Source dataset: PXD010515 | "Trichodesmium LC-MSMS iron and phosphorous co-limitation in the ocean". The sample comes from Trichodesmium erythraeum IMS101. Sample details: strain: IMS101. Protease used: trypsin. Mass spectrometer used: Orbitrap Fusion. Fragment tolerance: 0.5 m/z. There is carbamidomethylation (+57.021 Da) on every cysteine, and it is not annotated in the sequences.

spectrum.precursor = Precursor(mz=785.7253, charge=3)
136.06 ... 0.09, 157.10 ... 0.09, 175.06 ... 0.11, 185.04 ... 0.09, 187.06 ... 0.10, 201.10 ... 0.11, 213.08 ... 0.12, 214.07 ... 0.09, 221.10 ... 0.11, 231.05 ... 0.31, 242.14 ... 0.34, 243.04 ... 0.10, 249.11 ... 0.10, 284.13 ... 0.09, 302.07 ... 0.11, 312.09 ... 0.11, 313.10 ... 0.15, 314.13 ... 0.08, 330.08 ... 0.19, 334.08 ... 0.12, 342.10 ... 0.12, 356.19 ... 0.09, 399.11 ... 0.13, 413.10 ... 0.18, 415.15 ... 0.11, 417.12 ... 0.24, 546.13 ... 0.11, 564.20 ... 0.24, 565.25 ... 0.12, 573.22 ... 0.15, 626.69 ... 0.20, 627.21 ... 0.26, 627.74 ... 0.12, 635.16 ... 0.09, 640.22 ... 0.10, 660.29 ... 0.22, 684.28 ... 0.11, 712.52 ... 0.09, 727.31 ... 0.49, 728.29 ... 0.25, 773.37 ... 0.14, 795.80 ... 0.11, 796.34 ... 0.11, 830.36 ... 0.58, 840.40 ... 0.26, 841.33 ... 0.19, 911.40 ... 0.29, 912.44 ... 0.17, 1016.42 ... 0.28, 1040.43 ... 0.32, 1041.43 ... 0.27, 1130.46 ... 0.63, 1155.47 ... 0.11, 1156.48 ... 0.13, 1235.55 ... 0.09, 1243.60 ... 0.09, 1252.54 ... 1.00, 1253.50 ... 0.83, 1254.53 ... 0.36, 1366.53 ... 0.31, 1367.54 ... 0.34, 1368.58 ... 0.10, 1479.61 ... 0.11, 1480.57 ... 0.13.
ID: ADFTEALQLNPDEAIYFNKR (very high, 99%)
Elemental formula: C106H159N27O34; Precursor mass error: -0.1 ppm; Backbone bonds with an ion: 14 of 19; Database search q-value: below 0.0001; Species: Trichodesmium erythraeum; Order taken from the database: A1-D2, T4-A6, L7-Q8, N18-K19
Peak labels: 175.06 [y1], 417.12 [y3], 564.20 [y4], 727.31 [y5], 840.40 [y6], 911.40 [y7], 1040.43 [y8], 1155.47 [y9], 1252.54 [y10], 627.21 [y10^2], 1366.53 [y11], 684.28 [y11^2], 1479.61 [y12], 187.06 [b2], 334.08 [b3], 635.16 [b6], 157.10 [y1-H2O], 399.11 [y3-H2O], 1235.55 [y10-NH3], 546.13 [b5-H2O or y4-H2O], 136.06 [immonium Y], 565.25 [y4 isotope], 728.29 [y5 isotope], 912.44 [y7 isotope], 1253.50 [y10 isotope], 1480.57 [y12 isotope]